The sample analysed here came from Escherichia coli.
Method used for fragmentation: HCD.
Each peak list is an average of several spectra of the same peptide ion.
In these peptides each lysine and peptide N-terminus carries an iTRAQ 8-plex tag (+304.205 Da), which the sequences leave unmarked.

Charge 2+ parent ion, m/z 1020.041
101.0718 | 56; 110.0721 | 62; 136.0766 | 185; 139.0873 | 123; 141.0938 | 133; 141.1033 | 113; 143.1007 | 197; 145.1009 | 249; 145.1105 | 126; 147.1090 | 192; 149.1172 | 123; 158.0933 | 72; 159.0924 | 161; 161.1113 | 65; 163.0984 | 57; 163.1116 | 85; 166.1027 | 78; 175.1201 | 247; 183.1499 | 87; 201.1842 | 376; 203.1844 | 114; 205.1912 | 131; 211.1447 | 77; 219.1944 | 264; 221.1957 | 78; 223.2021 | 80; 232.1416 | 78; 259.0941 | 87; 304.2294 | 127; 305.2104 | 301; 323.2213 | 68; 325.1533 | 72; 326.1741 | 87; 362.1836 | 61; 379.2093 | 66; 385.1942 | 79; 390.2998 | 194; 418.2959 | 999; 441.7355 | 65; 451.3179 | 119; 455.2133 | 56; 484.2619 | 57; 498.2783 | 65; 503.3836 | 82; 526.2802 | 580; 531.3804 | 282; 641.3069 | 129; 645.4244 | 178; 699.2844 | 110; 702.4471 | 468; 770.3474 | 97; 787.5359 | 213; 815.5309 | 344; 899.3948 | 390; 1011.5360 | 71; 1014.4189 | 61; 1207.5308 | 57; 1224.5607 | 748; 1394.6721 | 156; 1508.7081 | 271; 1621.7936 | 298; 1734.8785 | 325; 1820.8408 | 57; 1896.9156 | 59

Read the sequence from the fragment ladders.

The neutral mass is 2038.067 Da for the 2+ precursor at m/z 1020.041.

y series (read from the C-terminus; start 19.018, water plus a proton):
y1 175.1201: +156.1023 = R
y2 232.1416: +57.0215 = G
y3 379.2093: +147.0677 = F
y4 526.2802: +147.0709 = F
y5 641.3069: +115.0267 = D
y6 770.3474: +129.0405 = E
y7 899.3948: +129.0474 = E
y8 1014.4189: +115.0241 = D
y10 1224.5607: +210.1418 = possibly L/I + P (order not shown)
y12 1394.6721: +170.1114 = possibly A + V, or G + L/I (order not shown)
y13 1508.7081: +114.0360 = N
y14 1621.7936: +113.0855 = L/I
Step from the final y ion to the whole peptide (MH+): 417.28 = L/I with the terminal +304.21

We read the b series from the N-terminus, starting from a proton (1.007):
b1 418.2959: +417.2886 = L/I with the terminal +304.21
b2 531.3804: +113.0845 = L/I
b3 645.4244: +114.0440 = N
b4 702.4471: +57.0227 = G
b5 815.5309: +113.0838 = L/I

The steps fix LLNGL<gap 210.1418>DEEDFFGR, where a mass stands for residues that they leave open. Read L as L or I.

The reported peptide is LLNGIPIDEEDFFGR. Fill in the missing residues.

210.1418 = PI (calculated 210.137)
Peptide mass: 2038.068 Da (calculated).

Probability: 99%
Interpreted peaks:
* 158.09 = y1-NH3+
* 175.12 = y1+
* 183.15 = int IP-CO
* 211.14 = int IP
* 232.14 = y2+
* 259.09 = int EE
* 305.21 = cleaved tag
* 326.17 = int PID
* 362.18 = y3-NH3+
* 379.21 = y3+
* 390.30 = a1+
* 418.30 = b1+
* 455.21 = int PIDE
* 503.38 = a2+
* 526.28 = y4+
* 531.38 = b2+
* 641.31 = y5+
* 645.42 = b3+
* 699.28 = int PIDEED
* 702.45 = b4+
* 770.35 = y6+
* 787.54 = a5+
* 815.53 = b5+
* 899.39 = y7+
* 1011.54 = p-NH3++
* 1014.42 = y8+
* 1207.53 = y10-NH3+
* 1224.56 = y10+
* 1394.67 = y12+
* 1508.71 = y13+
* 1621.79 = y14+